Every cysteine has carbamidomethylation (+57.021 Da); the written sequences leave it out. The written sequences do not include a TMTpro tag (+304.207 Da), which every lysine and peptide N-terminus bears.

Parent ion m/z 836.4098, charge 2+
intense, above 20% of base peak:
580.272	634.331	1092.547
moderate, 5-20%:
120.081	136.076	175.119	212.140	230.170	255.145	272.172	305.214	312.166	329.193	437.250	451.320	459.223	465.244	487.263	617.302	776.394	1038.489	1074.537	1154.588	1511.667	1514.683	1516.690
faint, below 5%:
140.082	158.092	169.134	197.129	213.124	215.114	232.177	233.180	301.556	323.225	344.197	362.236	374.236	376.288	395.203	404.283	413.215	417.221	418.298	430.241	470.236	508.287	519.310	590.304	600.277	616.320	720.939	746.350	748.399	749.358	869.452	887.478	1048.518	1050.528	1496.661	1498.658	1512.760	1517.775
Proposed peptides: {"CDPVFDFGTGPR": 0.99}
Mods: only the fixed ones
Molecular formula: C68[13C]7H111N17[15N]2O22S
Calculated mass: 1670.8047 Da
Precursor error: +0.2 ppm
Intensity explained: 73%
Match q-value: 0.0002
Protein: Eukaryotic translation initiation factor 2A (Eif2a, A0A8I6GH40)
Protein's organism: Rattus norvegicus
Stretches of unproven order: P3-V4
Annotation: y1 = 175.119, y2 = 272.172, y3 = 329.193, y4 = 430.241, y5 = 487.263, y6 = 634.331, y7 = 749.358, y10 = 1092.547, b1 = 465.244, b2 = 580.272, b4 = 776.394, b6 = 1038.489, y1-NH3 = 158.092, y2-NH3 = 255.145, y3-NH3 = 312.166, y4-NH3 = 413.215, y5-NH3 = 470.236, y6-H2O = 616.320, y6-NH3 = 617.302, y10-H2O = 1074.537, a1 = 437.250, a4 = 748.399, internal PV-CO = 169.134, internal PV = 197.129, internal PVF = 344.197, internal DPVF = 459.223, F immonium = 120.081, intact tag = 305.214

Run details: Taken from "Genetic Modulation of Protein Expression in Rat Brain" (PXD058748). Sample origin: Rattus norvegicus. Recorded for this sample: material: whole brain. Protease used: trypsin. Fragmentation by HCD; spectra measured on Orbitrap Fusion.